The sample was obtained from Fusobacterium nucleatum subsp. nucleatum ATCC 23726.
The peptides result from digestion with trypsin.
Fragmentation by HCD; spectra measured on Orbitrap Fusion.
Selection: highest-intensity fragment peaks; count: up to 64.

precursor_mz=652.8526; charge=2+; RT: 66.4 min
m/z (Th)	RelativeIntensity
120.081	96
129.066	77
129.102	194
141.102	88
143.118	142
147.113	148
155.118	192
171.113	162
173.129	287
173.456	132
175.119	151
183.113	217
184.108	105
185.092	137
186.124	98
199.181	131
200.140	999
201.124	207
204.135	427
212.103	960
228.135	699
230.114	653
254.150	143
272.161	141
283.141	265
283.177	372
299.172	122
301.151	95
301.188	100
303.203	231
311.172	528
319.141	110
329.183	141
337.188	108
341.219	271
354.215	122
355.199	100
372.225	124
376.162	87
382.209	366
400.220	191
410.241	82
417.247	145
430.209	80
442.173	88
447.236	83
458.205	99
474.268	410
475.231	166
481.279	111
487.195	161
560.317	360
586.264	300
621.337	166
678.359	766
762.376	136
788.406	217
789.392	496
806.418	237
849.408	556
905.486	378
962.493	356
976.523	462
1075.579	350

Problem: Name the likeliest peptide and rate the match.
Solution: GATVAVQGFGNVGK
Posterior probability: 99%
Close rivals: none found

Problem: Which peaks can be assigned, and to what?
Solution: F immonium = 120.081, b2 = 129.066, y1-H2O = 129.102, internal VA-CO = 143.118, y1 = 147.113, internal VA = 171.113, internal TV-CO = 173.129, internal TV-H2O = 183.113, y2-H2O = 186.124, internal VQ-CO = 200.140, internal TV = 201.124, y2 = 204.135, b3-H2O = 212.103, internal VQ = 228.135, b3 = 230.114, internal ATV-H2O = 254.150, internal ATV = 272.161, internal AVQ = 299.172, a4 = 301.188, y3 = 303.203, b4-H2O = 311.172, internal FGN = 319.141, b4 = 329.183, a5 = 372.225, internal GFGN = 376.162, b5-H2O = 382.209, b5 = 400.220, y4 = 417.247, y5 = 474.268, b6-H2O = 481.279, y6 = 621.337, y7 = 678.359, y8-NH3 = 789.392, y8 = 806.418, y9 = 905.486, y10 = 976.523

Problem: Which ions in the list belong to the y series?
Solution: y1, y2, y3, y4, y5, y6, y7, y8, y9 and y10.

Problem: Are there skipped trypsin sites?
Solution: None were missed.

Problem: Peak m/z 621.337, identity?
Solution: Peak at m/z 621.337, assigned y6: the last 6 residues (FGNVGK), charge 1+.